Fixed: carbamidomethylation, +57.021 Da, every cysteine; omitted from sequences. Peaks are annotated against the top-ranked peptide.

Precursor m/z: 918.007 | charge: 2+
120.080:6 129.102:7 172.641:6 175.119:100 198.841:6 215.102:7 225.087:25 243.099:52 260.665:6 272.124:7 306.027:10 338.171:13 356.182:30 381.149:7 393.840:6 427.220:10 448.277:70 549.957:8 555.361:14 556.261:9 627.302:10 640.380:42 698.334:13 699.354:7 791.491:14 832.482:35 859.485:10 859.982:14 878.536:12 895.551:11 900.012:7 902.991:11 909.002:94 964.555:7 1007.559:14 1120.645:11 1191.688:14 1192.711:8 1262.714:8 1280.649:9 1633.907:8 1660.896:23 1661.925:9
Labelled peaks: 175.119 (y1); 215.102 (a2); 225.087 (b2-H2O); 243.099 (b2); 272.124 (int. AEA); 338.171 (b3-H2O); 356.182 (b3); 427.220 (b4); 448.277 (y8²⁺); 555.361 (y5); 556.261 (b5); 627.302 (b6); 640.380 (y12²⁺); 698.334 (b7); 791.491 (y7-NH3); 832.482 (y16²⁺); 895.551 (y8); 909.002 (precursor-H2O²⁺); 1007.559 (y9-NH3); 1120.645 (y10-NH3); 1191.688 (y11-NH3); 1262.714 (y12-NH3); 1280.649 (b12); 1660.896 (b16)
Call: (ac)-EALAEAALESPRPALVR
Confidence in the match: very likely
Alternatives: none
Chemical formula: C80H135N23O26
Explained intensity: 80%
Bonds covered: 10 of 16
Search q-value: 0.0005
Source protein: Na(+)/H(+) exchange regulatory cofactor NHE-RF1 (NHERF1, O14745)
Position in protein: 271-287
Precursor neutral mass: 1833.999 Da
Stretches of unproven order: L8-E9, S10-R12, P13-V16

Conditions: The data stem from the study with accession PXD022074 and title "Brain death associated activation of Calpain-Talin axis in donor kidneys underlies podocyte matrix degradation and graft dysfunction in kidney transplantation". Sample species: Homo sapiens. Sample details: run type: fraction series; material: kidney cortex biopsy, pooled; fraction: gel slice 14. Digestion was done with trypsin. Acquired on Q Exactive HF.